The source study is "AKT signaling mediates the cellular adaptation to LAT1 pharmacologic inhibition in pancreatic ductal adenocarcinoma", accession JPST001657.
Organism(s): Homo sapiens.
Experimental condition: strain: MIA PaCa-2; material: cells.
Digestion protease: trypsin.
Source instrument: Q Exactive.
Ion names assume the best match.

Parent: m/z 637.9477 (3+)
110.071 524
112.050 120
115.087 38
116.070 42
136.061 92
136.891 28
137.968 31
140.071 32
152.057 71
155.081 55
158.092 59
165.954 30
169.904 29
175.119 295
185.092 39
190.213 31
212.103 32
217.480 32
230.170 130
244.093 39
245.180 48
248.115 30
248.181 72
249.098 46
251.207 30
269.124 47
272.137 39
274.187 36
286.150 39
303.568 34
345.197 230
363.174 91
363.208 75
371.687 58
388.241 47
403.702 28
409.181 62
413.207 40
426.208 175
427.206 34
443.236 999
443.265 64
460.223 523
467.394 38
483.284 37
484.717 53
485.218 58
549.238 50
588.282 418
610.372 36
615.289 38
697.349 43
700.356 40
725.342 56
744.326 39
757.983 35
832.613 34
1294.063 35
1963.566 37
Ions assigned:
175.12 y1
443.24 y4
615.29 y6
744.33 y7
345.20 b1
460.22 b2
588.28 b3
725.34 b4
363.17 b4^2
427.21 b5^2
484.72 b6^2
549.24 b7^2
158.09 y1-NH3
272.14 y2-NH3
426.21 y4-NH3
697.35 a4
155.08 int PG
244.09 int N(deam)Q
269.12 int PGN
110.07 Imm-H
230.17 whole tag
485.22 b6^2 iso1
First choice: (tmt)-DN(deam)QHQDEAEGDPGNR 99%
Mods: a TMT 6/10/11-plex tag on the N-terminus and deamidation on N2; Molecular formula: C72[13C]4H115N24[15N]O33; Calculated mass: 1910.8194 Da; Precursor mass error: +1.0 ppm; Matched intensity: 71%; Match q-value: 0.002; From protein: Golgi integral membrane protein 4 (GOLIM4, O00461); Position in protein: 509-523